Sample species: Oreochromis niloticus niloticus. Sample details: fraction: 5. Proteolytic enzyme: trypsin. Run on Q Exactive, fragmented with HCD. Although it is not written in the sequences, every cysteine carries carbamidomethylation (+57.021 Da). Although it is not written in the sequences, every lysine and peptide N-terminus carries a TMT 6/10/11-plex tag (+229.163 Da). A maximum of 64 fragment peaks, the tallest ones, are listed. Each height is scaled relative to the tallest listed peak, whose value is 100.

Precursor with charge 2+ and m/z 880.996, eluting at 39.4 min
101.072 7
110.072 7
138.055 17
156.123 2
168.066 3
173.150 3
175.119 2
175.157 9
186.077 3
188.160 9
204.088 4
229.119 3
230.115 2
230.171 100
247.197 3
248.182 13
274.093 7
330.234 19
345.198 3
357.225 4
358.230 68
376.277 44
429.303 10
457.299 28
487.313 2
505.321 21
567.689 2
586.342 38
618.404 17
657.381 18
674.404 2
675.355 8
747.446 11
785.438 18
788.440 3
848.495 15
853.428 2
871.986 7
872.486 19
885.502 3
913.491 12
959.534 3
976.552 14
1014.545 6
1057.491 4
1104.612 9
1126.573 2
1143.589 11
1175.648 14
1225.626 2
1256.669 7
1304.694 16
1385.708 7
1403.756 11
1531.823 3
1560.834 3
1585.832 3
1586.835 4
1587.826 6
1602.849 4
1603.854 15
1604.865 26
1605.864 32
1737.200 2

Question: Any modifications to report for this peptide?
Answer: The answer is no.

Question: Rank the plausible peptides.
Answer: QVEAQQTELEK
Confidence: 99%

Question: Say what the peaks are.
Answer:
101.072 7 immonium Q
110.072 7 ?
138.055 17 ?
156.123 2 ?
168.066 3 ?
173.150 3 ?
175.119 2 ?
175.157 9 ?
186.077 3 ?
188.160 9 ?
204.088 4 ?
229.119 3 internal VE
230.115 2 internal QT
230.171 100 intact tag
247.197 3 ?
248.182 13 ?
274.093 7 ?
330.234 19 a1
345.198 3 ?
357.225 4 ?
358.230 68 b1
376.277 44 y1
429.303 10 a2
457.299 28 b2
487.313 2 y2-H2O
505.321 21 y2
567.689 2 ?
586.342 38 b3
618.404 17 y3
657.381 18 b4
674.404 2 ?
675.355 8 ?
747.446 11 y4
785.438 18 b5
788.440 3 ?
848.495 15 y5
853.428 2 ?
871.986 7 precursor-H2O++
872.486 19 precursor-NH3++
885.502 3 a6
913.491 12 b6
959.534 3 y6-NH3
976.552 14 y6
1014.545 6 b7
1057.491 4 ?
1104.612 9 y7
1126.573 2 ?
1143.589 11 b8
1175.648 14 y8
1225.626 2 ?
1256.669 7 b9
1304.694 16 y9
1385.708 7 b10
1403.756 11 y10
1531.823 3 ?
1560.834 3 ?
1585.832 3 ?
1586.835 4 ?
1587.826 6 ?
1602.849 4 ?
1603.854 15 ?
1604.865 26 ?
1605.864 32 ?
1737.200 2 ?

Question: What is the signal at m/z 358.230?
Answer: The ion b1 gives the peak at m/z 358.230; it corresponds to the first residue (Q), charge 1+.

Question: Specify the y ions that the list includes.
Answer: y1, y2, y3, y4, y5, y6, y7, y8, y9 and y10.

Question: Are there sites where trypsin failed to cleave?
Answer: Zero.

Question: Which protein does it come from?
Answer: Multimerin 2a (mmrn2a, A0A669DAA2), residues 262 to 272.